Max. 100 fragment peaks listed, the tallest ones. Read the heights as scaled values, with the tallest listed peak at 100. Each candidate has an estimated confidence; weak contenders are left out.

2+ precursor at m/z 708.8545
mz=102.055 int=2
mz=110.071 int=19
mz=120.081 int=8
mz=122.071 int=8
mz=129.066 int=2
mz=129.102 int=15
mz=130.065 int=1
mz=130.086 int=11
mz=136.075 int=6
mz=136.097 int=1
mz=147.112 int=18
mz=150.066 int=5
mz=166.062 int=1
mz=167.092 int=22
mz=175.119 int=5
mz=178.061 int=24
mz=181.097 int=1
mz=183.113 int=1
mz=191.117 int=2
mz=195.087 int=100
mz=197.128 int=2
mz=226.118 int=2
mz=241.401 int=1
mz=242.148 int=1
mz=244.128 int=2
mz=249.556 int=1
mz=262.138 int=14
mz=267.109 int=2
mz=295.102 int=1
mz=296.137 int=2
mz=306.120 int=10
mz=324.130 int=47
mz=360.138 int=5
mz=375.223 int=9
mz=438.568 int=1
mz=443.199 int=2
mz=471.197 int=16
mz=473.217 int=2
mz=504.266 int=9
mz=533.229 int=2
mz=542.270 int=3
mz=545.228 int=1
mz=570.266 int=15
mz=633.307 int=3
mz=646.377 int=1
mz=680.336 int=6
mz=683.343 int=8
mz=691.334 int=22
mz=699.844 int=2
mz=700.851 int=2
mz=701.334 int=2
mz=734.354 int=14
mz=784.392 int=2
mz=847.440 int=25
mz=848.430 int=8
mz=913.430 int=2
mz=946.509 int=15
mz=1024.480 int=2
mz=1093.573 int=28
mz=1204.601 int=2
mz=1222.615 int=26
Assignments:
147.112: y1 +K
262.138: y2 +D
375.223: y3 +L
504.266: y4 +E
633.307: y5 +E
734.354: y6 +T
847.440: y7 +L
946.509: y8 +V
1093.573: y9 +F
1222.615: y10 +E
680.336: y11(2+) +H
195.087: b2 +GH
324.130: b3 +E
471.197: b4 +F
570.266: b5 +V
683.343: b6 +L
784.392: b7 +T
913.430: b8 +E
129.102: y1-18
130.086: y1-17
244.128: y2-18
1204.601: y10-18
306.120: b3-18
1024.480: b9-18
167.092: a2
296.137: a3
443.199: a4
542.270: a5
699.844: precursor-18(2+)
267.109: int HE
360.138: int TEE
102.055: imm E
110.071: imm H
120.081: imm F
Peptide call: GHEFVLTEELDK (99%)
PTMs: none
Calculated mass: 1415.6933 Da
Precursor mass error: +0.8 ppm
Share of listed intensity explained: 81%
Taxon: Homo sapiens
Order taken from the database: none

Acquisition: Species sampled: Homo sapiens. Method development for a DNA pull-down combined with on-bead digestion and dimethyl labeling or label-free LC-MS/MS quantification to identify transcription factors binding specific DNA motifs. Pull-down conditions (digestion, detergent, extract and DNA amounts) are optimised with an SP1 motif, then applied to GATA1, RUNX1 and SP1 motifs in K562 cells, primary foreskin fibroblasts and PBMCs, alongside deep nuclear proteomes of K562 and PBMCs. Sample conditions: strain: K562; treatment: none (nuclear proteome); extract: nuclear extract, FASP digest; method: label-free, SAX fractionation; fraction: SAX pH 4. Frag. method: HCD.